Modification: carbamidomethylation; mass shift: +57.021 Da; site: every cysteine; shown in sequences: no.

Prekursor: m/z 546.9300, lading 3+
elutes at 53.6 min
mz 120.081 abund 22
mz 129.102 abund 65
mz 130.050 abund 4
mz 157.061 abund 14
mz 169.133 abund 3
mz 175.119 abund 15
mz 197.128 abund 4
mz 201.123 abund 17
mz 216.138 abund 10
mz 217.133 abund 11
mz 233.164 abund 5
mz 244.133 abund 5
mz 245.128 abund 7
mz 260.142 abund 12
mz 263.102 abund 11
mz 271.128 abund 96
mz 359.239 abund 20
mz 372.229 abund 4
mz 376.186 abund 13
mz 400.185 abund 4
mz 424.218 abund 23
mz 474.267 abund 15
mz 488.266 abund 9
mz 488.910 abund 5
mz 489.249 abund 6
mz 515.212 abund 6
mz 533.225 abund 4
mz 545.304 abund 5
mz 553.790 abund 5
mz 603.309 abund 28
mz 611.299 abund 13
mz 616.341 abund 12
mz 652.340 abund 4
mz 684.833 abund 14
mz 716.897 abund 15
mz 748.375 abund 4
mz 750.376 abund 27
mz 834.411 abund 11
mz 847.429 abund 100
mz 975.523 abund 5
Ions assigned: 175.119: y1 +R, 359.239: y3 +AL, 474.267: y4 +D, 603.309: y5 +E, 750.376: y6 +F, 847.429: y7 +P, 424.218: y7++, 975.523: y8 +K, 488.266: y8++, 553.790: y9++ +M, 611.299: y10++ +D, 684.833: y11++ +F, 271.128: b2 +(ac)-DL, 533.225: b4 +FD, 400.185: b3-H2O, 515.212: b4-H2O, 130.050: a1, 217.133: internal PF-CO, 245.128: internal PF, 260.142: internal MK, 263.102: internal FD, 376.186: internal LFD, 120.081: Imm-F
Suggested sequence: (ac)-DLFDMKPFEDALR (prob. 0.99)
Mods: acetylation on the N-terminus; Mass error: -4.7 ppm; Bonds covered: 10 of 12; Protein: SHC-transforming protein 1 (SHC1, P29353); Organism: Homo sapiens; Order taken from the database: D1-L2, A11-L12

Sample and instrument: The material is from Homo sapiens. Protease used: trypsin. The technique used to fragment the peptides was HCD.